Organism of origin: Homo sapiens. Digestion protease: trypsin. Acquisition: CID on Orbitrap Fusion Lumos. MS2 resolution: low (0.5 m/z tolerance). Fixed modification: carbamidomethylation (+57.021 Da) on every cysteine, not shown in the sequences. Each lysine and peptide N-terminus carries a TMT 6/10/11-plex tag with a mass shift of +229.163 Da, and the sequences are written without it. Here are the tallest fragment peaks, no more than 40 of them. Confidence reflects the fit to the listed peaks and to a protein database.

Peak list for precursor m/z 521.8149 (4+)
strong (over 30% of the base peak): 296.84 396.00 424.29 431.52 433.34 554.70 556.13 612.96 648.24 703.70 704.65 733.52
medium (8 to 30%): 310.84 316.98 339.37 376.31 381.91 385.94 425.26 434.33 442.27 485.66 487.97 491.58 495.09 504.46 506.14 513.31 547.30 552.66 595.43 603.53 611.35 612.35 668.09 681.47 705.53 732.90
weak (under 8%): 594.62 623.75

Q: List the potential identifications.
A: GHPVGLALEAAVHVQK
Assignment confidence: 99%

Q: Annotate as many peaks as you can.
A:
mz,ion
431.52,b(7)++
648.24,y(10)++
554.70,y(14)+++
424.29,b(2)
396.00,b(6)++
556.13,y(8)++
704.65,y(11)++
339.37,b(5)++
310.84,b(4)++
612.35,y(9)++
491.58,y(7)++
504.46,y(2)
487.97,b(8)++
552.66,b(9)++
376.31,y(1)
425.26,b(2) M+1
603.53,y(3) or y(9)-H2O++
594.62,y(15)-NH3+++
623.75,b(11)++